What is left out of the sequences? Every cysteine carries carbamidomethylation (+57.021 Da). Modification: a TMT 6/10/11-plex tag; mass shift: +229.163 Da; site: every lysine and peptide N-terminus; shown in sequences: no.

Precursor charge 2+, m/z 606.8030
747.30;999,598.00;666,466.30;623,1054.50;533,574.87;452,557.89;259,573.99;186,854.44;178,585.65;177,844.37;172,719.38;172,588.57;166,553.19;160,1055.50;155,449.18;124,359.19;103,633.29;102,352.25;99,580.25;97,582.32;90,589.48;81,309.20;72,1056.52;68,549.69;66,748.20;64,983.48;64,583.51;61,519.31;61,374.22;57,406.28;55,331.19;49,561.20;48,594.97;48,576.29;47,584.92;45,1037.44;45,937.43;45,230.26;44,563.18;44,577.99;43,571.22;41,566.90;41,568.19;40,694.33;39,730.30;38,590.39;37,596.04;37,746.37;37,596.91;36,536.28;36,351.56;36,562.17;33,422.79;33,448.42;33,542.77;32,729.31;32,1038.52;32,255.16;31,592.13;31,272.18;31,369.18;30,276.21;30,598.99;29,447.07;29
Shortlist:
#1 ECNNPPPR	99%
Mods: only the fixed ones
Theoretical neutral mass: 1211.5920 Da
Share of listed intensity explained: 48%
Taxon: Rattus norvegicus
Measured neutral mass: 1211.591 Da
Residues the ladder does not order: none
Interpreted peaks:
- 255.16: y2-NH3
- 272.18: y2
- 331.19: a1
- 352.25: y3-NH3
- 359.19: b1
- 369.18: y3
- 449.18: y4-NH3
- 466.30: y4
- 519.31: b2
- 580.25: y5
- 598.00: parent-H2O^2+
- 633.29: b3
- 694.33: y6
- 729.31: b4-H2O
- 730.30: b4-NH3
- 747.30: b4
- 748.20: b4 iso1
- 844.37: b5
- 854.44: y7
- 1038.52: b7

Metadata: The sample was obtained from Rattus norvegicus. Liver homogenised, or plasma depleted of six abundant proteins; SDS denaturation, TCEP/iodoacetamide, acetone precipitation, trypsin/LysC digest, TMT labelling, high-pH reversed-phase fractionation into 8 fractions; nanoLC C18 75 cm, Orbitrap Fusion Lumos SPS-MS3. Recorded for this sample: strain: Han Wistar (RjHan:WI); time: 12 weeks on diet; diet: CDAA and CSAA animals mixed in one TMT plex. Proteolysis was carried out with trypsin. The fragmentation method was CID, and the measurements were made on Orbitrap Fusion Lumos. The fragment scans are low resolution (about ±0.5 m/z).